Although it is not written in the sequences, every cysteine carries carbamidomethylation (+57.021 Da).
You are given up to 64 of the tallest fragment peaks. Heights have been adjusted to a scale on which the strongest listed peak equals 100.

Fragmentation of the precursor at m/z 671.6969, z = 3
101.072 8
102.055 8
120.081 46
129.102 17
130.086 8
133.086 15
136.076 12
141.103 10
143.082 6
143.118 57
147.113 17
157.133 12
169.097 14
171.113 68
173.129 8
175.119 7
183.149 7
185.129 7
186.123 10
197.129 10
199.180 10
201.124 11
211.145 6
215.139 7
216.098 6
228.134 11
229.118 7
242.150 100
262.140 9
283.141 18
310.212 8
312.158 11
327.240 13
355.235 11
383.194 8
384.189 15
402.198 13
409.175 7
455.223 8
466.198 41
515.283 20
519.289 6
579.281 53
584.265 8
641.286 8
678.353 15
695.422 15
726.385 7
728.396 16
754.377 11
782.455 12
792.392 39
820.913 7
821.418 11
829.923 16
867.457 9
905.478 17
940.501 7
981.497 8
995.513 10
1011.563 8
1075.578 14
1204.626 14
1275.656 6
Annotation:
immonium E 102.055
y1-H2O 129.102
y1-NH3 130.086
PA-CO internal 141.103
a2 143.118
y1 147.113
IA-CO internal 157.133
PA internal 169.097
b2 171.113
LP-CO internal 183.149
IA internal 185.129
LP internal 211.145
NT internal 216.098
LN internal 228.134
b3 242.150
y2 262.140
PAN internal 283.141
a4 327.240
b4 355.235
PANT internal 384.189
y4-CH4SO 402.198
y3 409.175
PANTA internal 455.223
y4 466.198
y5-CH4SO 515.283
y5 579.281
PANTAE internal 584.265
y6 678.353
y7-CH4SO 728.396
y7 792.392
y16-H2O++ 820.913
y16-NH3++ 821.418
y16++ 829.923
y8 905.478
b11 995.513
y10 1075.578
y11 1204.626
y12 1275.656
Peptide call: GIALPANTAEGLLNVIGM[+15.9949]DK
How sure: 0.99
Elemental formula: C87H149N23O29S
Error: +3.8 ppm
Explained intensity: 73%
Bonds covered: 15 of 19
Protein match: Adenosine deaminase (ADA, P00813)
Location: 35-54
Organism: Homo sapiens
Order taken from the database: G1-I2, P5-T8

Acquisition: Species: Homo sapiens. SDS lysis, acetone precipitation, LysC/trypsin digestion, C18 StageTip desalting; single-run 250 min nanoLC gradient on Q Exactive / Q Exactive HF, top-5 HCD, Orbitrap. Sample conditions: material: cell line; strain: OVISE. Digestion of the proteins employed trypsin. The spectra were recorded with HCD fragmentation.